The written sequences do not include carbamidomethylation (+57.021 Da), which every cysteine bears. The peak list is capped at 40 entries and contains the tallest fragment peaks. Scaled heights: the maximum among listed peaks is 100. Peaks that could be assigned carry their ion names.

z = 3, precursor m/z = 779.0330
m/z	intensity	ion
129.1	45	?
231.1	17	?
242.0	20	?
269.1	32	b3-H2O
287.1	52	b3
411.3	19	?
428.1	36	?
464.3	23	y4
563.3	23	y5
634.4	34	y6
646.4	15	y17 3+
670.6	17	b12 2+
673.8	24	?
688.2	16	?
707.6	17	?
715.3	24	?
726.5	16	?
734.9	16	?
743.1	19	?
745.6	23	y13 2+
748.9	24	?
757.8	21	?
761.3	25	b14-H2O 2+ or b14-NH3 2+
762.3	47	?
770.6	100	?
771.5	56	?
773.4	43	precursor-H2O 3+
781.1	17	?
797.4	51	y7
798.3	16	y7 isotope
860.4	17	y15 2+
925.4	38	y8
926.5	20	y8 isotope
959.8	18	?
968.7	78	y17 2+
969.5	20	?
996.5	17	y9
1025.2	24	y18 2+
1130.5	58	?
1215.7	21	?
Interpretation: [Formyl]-SGNLSEDDKHNNAKYAVSMAR (confidence 60%); alternatively S[Formyl]GNLSEDDKHNNAKYAVSMAR (confidence 20%)
The doubt is over which residue is modified.
Neutral mass: 2334.077 Da

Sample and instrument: The sample was sourced from Sus scrofa domesticus. Proteolysis: trypsin. Fragmentation | HCD. Fragments were measured at unit resolution, so match them within 0.5 m/z.